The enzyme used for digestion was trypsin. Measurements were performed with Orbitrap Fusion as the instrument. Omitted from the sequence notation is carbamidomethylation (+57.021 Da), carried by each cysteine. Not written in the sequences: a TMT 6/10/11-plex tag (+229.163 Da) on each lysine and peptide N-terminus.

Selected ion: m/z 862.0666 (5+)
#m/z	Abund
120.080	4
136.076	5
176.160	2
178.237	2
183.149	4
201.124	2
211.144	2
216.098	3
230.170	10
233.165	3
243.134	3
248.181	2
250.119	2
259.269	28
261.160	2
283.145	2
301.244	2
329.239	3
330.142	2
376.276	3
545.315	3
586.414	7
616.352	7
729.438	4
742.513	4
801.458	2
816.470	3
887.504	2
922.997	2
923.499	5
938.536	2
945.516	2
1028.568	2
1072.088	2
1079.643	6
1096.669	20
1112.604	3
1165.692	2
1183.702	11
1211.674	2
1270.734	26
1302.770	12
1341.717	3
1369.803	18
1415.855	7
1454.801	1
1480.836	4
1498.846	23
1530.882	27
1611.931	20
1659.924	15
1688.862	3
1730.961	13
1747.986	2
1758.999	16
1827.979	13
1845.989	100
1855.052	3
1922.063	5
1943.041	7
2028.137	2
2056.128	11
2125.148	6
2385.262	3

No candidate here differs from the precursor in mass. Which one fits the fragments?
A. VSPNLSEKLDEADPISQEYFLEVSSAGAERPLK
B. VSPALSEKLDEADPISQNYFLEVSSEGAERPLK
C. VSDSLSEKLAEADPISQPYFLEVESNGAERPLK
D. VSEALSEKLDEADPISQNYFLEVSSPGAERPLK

The answer is D. Matched b and y ions stand at 4 for A, 4 for B, 4 for C and 29 for D.

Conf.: near certain
Annotated peaks: imm(F) at 120.080, imm(Y) at 136.076, int(PI-CO) at 183.149, int(LS) at 201.124, int(PI) at 211.144, int(SQ) at 216.098, tag ion at 230.170, int(FL-CO) at 233.165, int(LE) at 243.134, int(FL) at 261.160, a1+ at 301.244, b1+ at 329.239, int(SQN) at 330.142, y1+ at 376.276, b3+ at 545.315, y3+ at 586.414, b4+ at 616.352, b5+ at 729.438, y4+ at 742.513, b6+ at 816.470, b13++ at 923.499, b7+ at 945.516, b15++ at 1028.568, b16++ at 1072.088, y8-NH3+ at 1079.643, y8+ at 1096.669, y9-H2O+ at 1165.692, y9+ at 1183.702, y10+ at 1270.734, b8+ at 1302.770, y11+ at 1369.803, b9+ at 1415.855, y12-H2O+ at 1480.836, y12+ at 1498.846, b10+ at 1530.882, y13+ at 1611.931, b11+ at 1659.924, b12+ at 1730.961, y14+ at 1758.999, b13-H2O+ at 1827.979, b13+ at 1845.989, y15+ at 1922.063, b14+ at 1943.041, a15+ at 2028.137, b15+ at 2056.128, b16-H2O+ at 2125.148, b18+ at 2385.262